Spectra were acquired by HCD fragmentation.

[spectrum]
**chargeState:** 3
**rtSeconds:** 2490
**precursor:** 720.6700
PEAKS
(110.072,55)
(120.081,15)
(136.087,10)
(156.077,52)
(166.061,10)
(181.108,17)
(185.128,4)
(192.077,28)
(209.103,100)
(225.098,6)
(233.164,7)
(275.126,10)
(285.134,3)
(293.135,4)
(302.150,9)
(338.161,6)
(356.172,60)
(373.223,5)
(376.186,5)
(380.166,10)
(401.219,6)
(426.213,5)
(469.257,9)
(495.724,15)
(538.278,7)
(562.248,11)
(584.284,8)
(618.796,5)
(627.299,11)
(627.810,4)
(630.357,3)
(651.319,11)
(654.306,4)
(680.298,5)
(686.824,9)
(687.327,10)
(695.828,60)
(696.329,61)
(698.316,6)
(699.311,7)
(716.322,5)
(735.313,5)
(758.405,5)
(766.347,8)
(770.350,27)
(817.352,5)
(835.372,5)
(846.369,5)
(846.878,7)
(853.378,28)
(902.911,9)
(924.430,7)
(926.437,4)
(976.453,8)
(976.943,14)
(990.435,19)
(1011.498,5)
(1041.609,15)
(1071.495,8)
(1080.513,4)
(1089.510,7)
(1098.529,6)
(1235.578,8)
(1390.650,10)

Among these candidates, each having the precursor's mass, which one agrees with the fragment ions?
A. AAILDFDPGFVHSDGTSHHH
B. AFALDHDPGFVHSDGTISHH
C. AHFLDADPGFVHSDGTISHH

(C)

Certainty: firm
Interpreted peaks: immonium H at 110.072, immonium F at 120.081, y1 at 156.077, a2 at 181.108, b2 at 209.103, int. HS at 225.098, y2-H2O at 275.126, int. HF at 285.134, y2 at 293.135, int. PGF at 302.150, b3-H2O at 338.161, b3 at 356.172, int. FLD at 376.186, y3 at 380.166, int. PGFV at 401.219, b4 at 469.257, y9²⁺ at 495.724, int. PGFVH at 538.278, b5 at 584.284, y11²⁺ at 618.796, y6 at 651.319, b12²⁺ at 654.306, y13-H2O²⁺ at 686.824, y13-H2O²⁺ M+1 at 687.327, y13²⁺ at 695.828, y13²⁺ M+1 at 696.329, y7 at 766.347, b7 at 770.350, y8-H2O at 835.372, y16²⁺ at 846.369, y16²⁺ M+1 at 846.878, y8 at 853.378, y17²⁺ at 902.911, b9 at 924.430, y18²⁺ at 976.453, y9 at 990.435, b10 at 1071.495, y10 at 1089.510, y13 at 1390.650